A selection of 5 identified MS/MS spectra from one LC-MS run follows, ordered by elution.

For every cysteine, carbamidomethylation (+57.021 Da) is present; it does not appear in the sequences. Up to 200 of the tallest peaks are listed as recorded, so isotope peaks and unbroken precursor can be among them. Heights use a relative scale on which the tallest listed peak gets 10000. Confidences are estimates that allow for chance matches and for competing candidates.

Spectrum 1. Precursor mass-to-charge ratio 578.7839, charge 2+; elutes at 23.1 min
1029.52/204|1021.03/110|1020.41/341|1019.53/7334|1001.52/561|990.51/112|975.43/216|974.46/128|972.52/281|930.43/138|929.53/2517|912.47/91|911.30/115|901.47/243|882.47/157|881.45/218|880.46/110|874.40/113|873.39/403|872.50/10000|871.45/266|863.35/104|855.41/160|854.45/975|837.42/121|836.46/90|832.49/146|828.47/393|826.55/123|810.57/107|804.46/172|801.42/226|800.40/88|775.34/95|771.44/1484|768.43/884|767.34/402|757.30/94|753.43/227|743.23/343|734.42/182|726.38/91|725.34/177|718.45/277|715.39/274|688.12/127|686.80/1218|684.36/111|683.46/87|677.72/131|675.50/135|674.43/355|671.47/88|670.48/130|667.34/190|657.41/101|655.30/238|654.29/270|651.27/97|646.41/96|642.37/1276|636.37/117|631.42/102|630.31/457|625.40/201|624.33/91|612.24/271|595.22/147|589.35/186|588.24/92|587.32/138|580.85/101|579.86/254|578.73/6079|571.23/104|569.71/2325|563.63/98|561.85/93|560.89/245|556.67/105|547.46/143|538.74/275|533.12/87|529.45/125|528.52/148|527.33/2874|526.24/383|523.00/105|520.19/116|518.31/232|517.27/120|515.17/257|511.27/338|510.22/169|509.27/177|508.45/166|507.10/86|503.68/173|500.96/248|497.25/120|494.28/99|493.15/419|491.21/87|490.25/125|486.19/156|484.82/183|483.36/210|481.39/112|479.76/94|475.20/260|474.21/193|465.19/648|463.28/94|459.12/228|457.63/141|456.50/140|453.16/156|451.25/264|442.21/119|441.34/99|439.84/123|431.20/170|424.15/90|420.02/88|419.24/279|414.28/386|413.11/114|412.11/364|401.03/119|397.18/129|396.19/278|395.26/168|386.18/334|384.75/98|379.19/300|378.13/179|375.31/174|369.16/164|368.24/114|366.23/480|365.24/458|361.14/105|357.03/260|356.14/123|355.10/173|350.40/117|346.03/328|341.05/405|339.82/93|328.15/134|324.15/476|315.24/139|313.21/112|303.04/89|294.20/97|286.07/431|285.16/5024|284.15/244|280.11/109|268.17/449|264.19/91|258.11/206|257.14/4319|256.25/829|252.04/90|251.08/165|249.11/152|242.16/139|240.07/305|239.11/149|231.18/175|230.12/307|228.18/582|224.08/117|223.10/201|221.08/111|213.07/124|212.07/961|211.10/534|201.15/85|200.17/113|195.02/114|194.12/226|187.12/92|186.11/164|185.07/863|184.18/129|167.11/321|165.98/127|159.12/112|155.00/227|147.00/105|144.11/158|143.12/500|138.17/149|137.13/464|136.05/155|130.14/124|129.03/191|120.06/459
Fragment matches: 185.07 = y1 +R(+10); 414.28 = y3 +QT; 527.33 = y4 +I; 642.37 = y5 +D; 771.44 = y6 +E; 872.50 = y7 +T; 1019.53 = y8 +F; 285.16 = b2 +HF; 386.18 = b3 +T; 515.17 = b4 +E; 630.31 = b5 +D; 871.45 = b7 +IQ; 972.52 = b8 +T; 167.11 = y1-H2O; 753.43 = y6-H2O; 1001.52 = y8-H2O; 612.24 = b5-H2O; 257.14 = a2; 715.39 = a6; 854.45 = y7-H2O or b7-NH3; 569.71 = prec-H2O++; 120.06 = imm(F); 528.52 = y4 iso1; 631.42 = b5 iso1; 873.39 = y7 iso1; 1020.41 = y8 iso1
Best match: HFTEDIQTR(+10), probability 99%
Modified residues: a heavy SILAC label on R9
Precursor error: -1.3 ppm
Intensity explained: 49%
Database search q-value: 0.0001
Order taken from the database: none

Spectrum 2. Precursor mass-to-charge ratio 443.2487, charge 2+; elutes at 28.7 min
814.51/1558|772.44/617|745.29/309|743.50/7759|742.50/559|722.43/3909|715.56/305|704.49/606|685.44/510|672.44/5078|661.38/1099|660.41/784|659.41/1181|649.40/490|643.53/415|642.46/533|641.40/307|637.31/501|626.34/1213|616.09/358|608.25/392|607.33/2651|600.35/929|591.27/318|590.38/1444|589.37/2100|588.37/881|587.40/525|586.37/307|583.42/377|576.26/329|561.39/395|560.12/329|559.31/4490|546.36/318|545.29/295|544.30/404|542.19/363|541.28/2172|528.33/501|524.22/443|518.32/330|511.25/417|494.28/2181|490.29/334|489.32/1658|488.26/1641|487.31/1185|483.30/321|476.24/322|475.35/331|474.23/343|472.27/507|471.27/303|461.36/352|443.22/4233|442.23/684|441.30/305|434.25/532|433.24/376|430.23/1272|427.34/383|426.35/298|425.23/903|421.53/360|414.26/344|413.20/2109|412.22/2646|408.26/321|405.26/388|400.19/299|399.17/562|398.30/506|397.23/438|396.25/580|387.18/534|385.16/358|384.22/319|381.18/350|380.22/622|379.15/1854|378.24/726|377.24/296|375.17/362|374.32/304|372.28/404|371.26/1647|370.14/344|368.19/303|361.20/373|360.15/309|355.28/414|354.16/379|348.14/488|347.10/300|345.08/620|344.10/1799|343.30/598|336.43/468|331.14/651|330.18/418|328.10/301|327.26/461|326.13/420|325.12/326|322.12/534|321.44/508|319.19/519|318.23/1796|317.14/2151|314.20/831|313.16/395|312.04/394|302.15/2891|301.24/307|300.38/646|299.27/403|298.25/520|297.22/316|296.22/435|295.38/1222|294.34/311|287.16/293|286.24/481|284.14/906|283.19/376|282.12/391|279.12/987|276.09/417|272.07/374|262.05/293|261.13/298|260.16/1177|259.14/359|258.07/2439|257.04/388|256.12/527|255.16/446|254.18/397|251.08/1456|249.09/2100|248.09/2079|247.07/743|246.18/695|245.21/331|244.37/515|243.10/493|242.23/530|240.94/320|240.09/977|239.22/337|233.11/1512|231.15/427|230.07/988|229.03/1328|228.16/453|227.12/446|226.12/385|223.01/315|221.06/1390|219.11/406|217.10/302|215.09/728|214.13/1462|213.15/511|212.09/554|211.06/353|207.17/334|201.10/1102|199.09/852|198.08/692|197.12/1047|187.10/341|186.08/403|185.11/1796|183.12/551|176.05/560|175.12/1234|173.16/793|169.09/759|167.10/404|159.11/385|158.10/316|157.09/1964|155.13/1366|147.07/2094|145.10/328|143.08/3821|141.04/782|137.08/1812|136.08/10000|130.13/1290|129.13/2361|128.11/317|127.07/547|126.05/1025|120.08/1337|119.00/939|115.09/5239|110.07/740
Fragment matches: 155.13 = y1 +K(+8); 302.15 = y2 +F; 430.23 = y3 +Q; 559.31 = y4 +E; 672.44 = y5 +L; 743.50 = y6 +A; 814.51 = y7 +A; 143.08 = b2 +AA; 214.13 = b3 +A; 327.26 = b4 +L; 412.22 = y3-H2O; 541.28 = y4-H2O; 115.09 = a2; 120.08 = imm(F); 542.19 = y4-H2O iso1; 560.12 = y4 iso1
Best match: AAALEQFK(+8), probability 99%
Modified residues: a heavy SILAC label on K8
Precursor error: -2.1 ppm
Intensity explained: 23%
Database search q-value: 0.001
Protein: NAD(P) transhydrogenase, mitochondrial (NNT, Q13423)
Protein positions: 260-267
Order taken from the database: none

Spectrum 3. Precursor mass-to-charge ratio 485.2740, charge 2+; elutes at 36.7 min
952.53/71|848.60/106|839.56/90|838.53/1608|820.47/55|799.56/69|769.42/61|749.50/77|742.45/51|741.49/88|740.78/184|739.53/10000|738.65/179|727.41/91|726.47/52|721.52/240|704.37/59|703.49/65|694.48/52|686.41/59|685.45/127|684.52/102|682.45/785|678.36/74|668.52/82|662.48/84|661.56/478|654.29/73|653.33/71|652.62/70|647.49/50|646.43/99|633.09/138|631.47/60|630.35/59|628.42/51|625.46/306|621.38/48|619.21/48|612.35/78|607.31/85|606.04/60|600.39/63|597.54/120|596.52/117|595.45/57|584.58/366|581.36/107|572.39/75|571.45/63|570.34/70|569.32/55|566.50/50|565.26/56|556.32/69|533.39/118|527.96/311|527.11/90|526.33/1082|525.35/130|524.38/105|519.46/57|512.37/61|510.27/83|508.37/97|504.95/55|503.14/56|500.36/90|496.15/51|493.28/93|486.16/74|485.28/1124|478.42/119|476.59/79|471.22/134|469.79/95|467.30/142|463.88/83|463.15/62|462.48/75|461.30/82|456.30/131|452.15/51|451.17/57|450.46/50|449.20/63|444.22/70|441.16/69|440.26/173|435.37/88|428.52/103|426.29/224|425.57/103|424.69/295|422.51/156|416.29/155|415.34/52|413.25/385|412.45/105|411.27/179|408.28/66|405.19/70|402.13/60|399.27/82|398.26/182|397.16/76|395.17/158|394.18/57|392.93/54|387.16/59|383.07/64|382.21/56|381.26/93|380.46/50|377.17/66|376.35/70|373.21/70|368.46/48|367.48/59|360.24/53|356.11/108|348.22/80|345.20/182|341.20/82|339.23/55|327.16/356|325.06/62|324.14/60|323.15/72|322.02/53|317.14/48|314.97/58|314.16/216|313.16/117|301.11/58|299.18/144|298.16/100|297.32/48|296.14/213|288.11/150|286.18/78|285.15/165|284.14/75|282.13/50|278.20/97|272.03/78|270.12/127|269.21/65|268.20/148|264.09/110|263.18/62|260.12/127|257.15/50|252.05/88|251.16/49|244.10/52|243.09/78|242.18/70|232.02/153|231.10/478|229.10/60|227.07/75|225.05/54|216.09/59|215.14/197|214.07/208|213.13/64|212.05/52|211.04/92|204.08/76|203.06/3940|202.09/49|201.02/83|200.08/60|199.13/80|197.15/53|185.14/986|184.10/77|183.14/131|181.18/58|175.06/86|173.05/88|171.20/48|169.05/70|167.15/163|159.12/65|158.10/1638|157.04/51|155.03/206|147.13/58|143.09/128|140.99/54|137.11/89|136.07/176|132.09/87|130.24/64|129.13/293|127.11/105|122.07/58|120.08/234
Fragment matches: 185.14 = y1 +R(+10); 314.16 = y2 +E; 413.25 = y3 +V; 526.33 = y4 +L; 625.46 = y5 +V; 682.45 = y6 +G; 739.53 = y7 +G; 838.53 = y8 +V; 231.10 = b2 +MV; 296.14 = y2-H2O; 721.52 = y7-H2O; 214.07 = b2-NH3; 327.16 = b4-H2O; 426.29 = b5-H2O; 203.06 = a2; 839.56 = y8 iso1
Best match: MVGGVLVER(+10), probability 99%
Modified residues: a heavy SILAC label on R9
Precursor error: -1.9 ppm
Intensity explained: 52%
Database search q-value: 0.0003
Protein: Prefoldin subunit 2 (PFDN2, Q9UHV9)
Protein positions: 73-81
Order taken from the database: none

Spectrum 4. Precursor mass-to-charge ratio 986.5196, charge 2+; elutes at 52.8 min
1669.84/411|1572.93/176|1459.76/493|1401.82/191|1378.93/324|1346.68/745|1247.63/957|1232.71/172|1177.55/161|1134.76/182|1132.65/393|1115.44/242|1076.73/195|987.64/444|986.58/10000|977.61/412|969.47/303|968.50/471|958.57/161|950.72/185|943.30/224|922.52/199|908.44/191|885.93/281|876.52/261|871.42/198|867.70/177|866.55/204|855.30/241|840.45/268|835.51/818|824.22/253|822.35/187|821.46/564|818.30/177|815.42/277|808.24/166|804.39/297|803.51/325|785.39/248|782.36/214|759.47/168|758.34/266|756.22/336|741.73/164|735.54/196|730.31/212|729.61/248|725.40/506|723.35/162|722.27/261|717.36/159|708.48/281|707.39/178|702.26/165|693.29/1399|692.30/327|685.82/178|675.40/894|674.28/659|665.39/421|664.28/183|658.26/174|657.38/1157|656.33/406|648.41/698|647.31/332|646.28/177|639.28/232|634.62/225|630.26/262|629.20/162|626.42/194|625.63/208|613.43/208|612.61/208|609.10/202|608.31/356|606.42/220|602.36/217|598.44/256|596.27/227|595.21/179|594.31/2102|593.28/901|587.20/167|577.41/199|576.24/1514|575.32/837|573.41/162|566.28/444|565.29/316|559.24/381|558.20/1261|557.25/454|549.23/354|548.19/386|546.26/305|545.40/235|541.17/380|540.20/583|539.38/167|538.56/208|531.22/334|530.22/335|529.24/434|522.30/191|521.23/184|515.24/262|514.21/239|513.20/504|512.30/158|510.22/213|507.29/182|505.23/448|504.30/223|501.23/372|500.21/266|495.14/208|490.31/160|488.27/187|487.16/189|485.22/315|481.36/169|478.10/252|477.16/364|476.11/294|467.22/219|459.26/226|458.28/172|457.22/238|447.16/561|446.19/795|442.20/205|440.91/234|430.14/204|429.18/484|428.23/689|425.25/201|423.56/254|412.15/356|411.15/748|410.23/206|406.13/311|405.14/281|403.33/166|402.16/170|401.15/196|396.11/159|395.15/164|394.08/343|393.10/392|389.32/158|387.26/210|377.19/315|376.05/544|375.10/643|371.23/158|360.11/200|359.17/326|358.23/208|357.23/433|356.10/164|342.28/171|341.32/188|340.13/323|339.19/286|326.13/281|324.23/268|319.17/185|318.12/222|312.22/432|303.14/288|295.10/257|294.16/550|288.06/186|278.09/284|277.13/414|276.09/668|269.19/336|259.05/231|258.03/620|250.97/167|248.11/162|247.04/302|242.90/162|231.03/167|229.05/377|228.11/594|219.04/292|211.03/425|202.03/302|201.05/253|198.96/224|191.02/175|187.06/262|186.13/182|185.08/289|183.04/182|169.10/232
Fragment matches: 269.19 = y2 +NK(+8); 594.31 = y5 +PEV; 1132.65 = y10; 1247.63 = y11 +D; 1346.68 = y12 +V; 674.28 = y12++; 1459.76 = y13 +L; 1572.93 = y14 +I; 1669.84 = y15 +P; 835.51 = y15++; 202.03 = b2 +SN; 303.14 = b3 +T; 513.20 = b5 +PI; 840.45 = b8 +LVD; 250.97 = y2-H2O; 185.08 = b2-NH3; 495.14 = b5-H2O; 608.31 = b6-H2O; 485.22 = a5; 558.20 = y10-H2O++ or y10-NH3++; 977.61 = prec-H2O++; 595.21 = y5 iso1
Best match: SNTPILVDGK(+8)DVMPEVNK(+8), probability 99%
Modified residues: a heavy SILAC label on K10 and a heavy SILAC label on K18
Precursor error: -3.6 ppm
Intensity explained: 15%
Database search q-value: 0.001
Protein: Glucose-6-phosphate isomerase (GPI, P06744)
Protein positions: 107-124
Order taken from the database: S1-N2, G9-M13, P14-V16, N17-K18

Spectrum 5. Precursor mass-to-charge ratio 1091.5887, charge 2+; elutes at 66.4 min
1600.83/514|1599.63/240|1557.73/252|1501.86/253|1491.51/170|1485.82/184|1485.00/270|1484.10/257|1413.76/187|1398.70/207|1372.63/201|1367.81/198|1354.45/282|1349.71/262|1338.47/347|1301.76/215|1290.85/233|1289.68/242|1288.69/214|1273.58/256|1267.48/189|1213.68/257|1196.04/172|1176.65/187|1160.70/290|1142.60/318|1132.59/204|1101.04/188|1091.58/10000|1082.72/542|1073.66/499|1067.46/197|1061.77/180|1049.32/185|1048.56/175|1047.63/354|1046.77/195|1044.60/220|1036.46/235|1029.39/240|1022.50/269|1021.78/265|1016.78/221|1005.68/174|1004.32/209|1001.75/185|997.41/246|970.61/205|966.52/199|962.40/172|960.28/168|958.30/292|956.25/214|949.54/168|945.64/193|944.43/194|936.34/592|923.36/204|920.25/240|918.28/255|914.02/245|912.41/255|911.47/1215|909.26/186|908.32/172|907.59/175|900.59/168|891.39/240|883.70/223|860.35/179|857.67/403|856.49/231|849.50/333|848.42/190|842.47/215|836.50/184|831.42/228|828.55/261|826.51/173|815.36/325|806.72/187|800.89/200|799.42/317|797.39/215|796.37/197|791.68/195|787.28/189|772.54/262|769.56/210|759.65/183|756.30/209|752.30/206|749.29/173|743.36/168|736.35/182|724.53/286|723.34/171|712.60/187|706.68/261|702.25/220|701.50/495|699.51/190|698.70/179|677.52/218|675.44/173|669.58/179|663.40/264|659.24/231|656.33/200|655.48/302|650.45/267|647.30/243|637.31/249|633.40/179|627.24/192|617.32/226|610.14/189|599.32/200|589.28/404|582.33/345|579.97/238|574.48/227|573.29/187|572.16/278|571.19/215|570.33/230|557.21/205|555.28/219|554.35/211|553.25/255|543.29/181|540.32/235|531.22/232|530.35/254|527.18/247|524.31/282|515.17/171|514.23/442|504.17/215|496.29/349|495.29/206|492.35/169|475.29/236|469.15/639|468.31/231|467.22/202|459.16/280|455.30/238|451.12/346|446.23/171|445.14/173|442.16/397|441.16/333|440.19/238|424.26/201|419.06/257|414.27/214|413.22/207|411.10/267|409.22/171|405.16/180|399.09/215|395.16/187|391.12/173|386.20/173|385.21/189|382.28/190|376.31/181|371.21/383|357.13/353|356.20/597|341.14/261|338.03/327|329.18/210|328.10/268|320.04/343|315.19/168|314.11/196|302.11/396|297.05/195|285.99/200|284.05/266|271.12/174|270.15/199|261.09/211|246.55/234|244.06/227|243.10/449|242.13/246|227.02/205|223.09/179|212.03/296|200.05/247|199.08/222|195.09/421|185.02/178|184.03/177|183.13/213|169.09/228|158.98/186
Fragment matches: 242.13 = y2 +SK(+8); 329.18 = y3 +S; 386.20 = y4 +G; 701.50 = y7 +SVE; 911.47 = y9 +PI; 1047.63 = y10 +K(+8); 1160.70 = y11 +L; 1501.86 = y14 +NNL; 1600.83 = y15 +V; 857.67 = y16++ +I; 469.15 = b4; 582.33 = b5 +I; 1022.50 = b9; 797.39 = y8-NH3; 451.12 = b4-H2O; 663.40 = b6-H2O; 891.39 = b8-H2O; 223.09 = a2; 441.16 = a4; 1082.72 = prec-H2O++; 912.41 = y9 iso1; 1048.56 = y10 iso1
Best match: SYSMIVNNLLK(+8)PISVEGSSK(+8), probability 99%
Modified residues: a heavy SILAC label on K11 and a heavy SILAC label on K20
Precursor error: -2.6 ppm
Intensity explained: 13%
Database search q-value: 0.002
Protein: Calcyclin-binding protein (CACYBP, Q9HB71)
Protein positions: 124-143
Order taken from the database: S1-M4, N7-L9, P12-I13, S14-E16, S19-K20

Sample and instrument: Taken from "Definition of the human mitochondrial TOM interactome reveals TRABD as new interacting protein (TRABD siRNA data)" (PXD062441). Taxonomy: Homo sapiens. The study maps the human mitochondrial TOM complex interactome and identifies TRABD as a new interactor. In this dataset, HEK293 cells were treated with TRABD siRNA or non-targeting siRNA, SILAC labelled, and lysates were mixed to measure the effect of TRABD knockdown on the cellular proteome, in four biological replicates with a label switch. Sample details: strain: HEK293 Flp-In T-REx; material: whole cell lysate; medium: SILAC DMEM high glucose with 10% dialyzed FBS; time: 72 h after siRNA transfection; silac mix: TRABD siRNA versus non-targeting siRNA. Enzyme: trypsin. Fragment spectra were generated by HCD and measured on Orbitrap Ascend. MS2 resolution: low (0.5 m/z tolerance).